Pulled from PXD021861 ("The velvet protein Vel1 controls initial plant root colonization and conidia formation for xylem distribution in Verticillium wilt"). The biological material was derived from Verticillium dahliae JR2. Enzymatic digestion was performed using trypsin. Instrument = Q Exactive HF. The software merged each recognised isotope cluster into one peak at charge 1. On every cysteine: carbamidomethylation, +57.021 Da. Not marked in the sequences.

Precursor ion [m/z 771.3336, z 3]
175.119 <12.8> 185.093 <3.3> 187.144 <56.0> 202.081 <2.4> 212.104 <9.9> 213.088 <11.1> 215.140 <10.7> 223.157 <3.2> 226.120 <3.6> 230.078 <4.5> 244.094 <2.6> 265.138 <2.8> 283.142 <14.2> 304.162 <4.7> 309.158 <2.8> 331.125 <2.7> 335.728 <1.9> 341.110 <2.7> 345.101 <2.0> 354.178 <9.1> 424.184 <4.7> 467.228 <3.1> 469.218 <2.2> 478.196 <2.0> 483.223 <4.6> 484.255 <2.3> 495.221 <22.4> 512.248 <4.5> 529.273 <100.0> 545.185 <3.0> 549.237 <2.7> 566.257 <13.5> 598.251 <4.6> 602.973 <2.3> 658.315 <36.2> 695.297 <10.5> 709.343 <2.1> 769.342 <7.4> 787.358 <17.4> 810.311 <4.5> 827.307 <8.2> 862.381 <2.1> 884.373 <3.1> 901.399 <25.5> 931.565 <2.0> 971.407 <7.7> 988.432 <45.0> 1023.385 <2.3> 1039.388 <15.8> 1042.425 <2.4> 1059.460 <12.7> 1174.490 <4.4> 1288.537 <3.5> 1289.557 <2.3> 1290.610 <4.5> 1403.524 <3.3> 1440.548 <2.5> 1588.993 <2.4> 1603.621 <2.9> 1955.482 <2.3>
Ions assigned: 175.119 y_1 +R | 304.162 y_2 +E | 529.273 y_4 +PQ | 265.138 y_4^2 | 658.315 y_5 +E | 787.358 y_6 +E | 901.399 y_7 +N | 988.432 y_8 +S | 1059.460 y_9 +A | 1174.490 y_10 +D | 1288.537 y_11 +N | 1603.621 y_14 +AED | 215.140 b_2 +TI | 709.343 b_7 | 512.248 y_4-NH3 | 769.342 y_6-H2O | 884.373 y_7-NH3 | 971.407 y_8-NH3 | 1042.425 y_9-NH3 | 187.144 a_2 | 185.093 internal-PD-CO | 202.081 internal-SN | 212.104 internal-PN | 213.088 internal-PD | 226.120 internal-PQ | 230.078 internal-DN | 244.094 internal-NE | 283.142 internal-PNA | 331.125 internal-SNE | 345.101 internal-DND | 354.178 internal-PNAA | 424.184 internal-PDPN | 483.223 internal-PNAAE | 495.221 internal-PDPNA | 566.257 internal-PDPNAA
Likeliest peptide: TIPDPNAAEDNDASNEEPQER
Assignment confidence: 99%
Calculated monoisotopic mass: 2310.9836 Da; Error: -2.0 ppm; Bonds covered: 12 of 20; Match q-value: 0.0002; Protein's organism: Verticillium dahliae; Residues whose order the peaks leave open: T1-I2, P3-A7, A8-D10, P18-Q19